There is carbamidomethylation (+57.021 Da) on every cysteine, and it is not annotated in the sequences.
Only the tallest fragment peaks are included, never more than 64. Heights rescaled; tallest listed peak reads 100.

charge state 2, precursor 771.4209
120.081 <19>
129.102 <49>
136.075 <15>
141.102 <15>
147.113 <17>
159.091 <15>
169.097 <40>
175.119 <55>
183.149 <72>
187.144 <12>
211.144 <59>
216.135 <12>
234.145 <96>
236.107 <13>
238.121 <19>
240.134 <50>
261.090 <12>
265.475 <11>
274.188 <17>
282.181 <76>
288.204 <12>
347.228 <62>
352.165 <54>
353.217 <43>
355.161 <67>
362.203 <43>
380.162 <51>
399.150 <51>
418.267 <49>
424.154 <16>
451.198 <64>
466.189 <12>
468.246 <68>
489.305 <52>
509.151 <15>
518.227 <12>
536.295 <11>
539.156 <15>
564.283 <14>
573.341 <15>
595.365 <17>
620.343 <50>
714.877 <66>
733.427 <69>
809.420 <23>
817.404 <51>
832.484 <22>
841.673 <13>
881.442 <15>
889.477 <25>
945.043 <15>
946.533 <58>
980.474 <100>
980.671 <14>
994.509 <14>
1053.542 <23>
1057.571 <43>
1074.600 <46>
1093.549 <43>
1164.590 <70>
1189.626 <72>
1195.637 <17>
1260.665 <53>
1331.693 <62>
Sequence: LPAADQNVIMAALSK, probability 0.99
Modifications: none
Chemical formula: C67H116N18O21S
Monoisotopic mass: 1540.8283 Da
Share of listed intensity explained: 59%
Bonds covered: 13 of 14
Organism: Homo sapiens
Order not fixed by the main ion series: N7-V8
Interpreted peaks:
120.081 <19> <unassigned>
129.102 <49> <y1-H2O>
136.075 <15> <unassigned>
141.102 <15> <PA-CO internal>
147.113 <17> <y1>
159.091 <15> <unassigned>
169.097 <40> <PA internal>
175.119 <55> <unassigned>
183.149 <72> <a2>
187.144 <12> <unassigned>
211.144 <59> <b2>
216.135 <12> <y2-H2O>
234.145 <96> <y2>
236.107 <13> <unassigned>
238.121 <19> <unassigned>
240.134 <50> <PAA internal>
261.090 <12> <unassigned>
265.475 <11> <unassigned>
274.188 <17> <unassigned>
282.181 <76> <b3>
288.204 <12> <unassigned>
347.228 <62> <y3>
352.165 <54> <unassigned>
353.217 <43> <b4>
355.161 <67> <PAAD internal>
362.203 <43> <unassigned>
380.162 <51> <unassigned>
399.150 <51> <unassigned>
418.267 <49> <y4>
424.154 <16> <unassigned>
451.198 <64> <unassigned>
466.189 <12> <unassigned>
468.246 <68> <b5>
489.305 <52> <y5>
509.151 <15> <unassigned>
518.227 <12> <unassigned>
536.295 <11> <unassigned>
539.156 <15> <unassigned>
564.283 <14> <unassigned>
573.341 <15> <unassigned>
595.365 <17> <unassigned>
620.343 <50> <y6>
714.877 <66> <y14²⁺>
733.427 <69> <y7>
809.420 <23> <b8>
817.404 <51> <unassigned>
832.484 <22> <unassigned>
841.673 <13> <unassigned>
881.442 <15> <unassigned>
889.477 <25> <unassigned>
945.043 <15> <unassigned>
946.533 <58> <y9>
980.474 <100> <unassigned>
980.671 <14> <unassigned>
994.509 <14> <unassigned>
1053.542 <23> <b10>
1057.571 <43> <y10-NH3>
1074.600 <46> <y10>
1093.549 <43> <unassigned>
1164.590 <70> <unassigned>
1189.626 <72> <y11>
1195.637 <17> <unassigned>
1260.665 <53> <y12>
1331.693 <62> <y13>

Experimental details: The specimen is from Homo sapiens. Precursor fragmentation: HCD.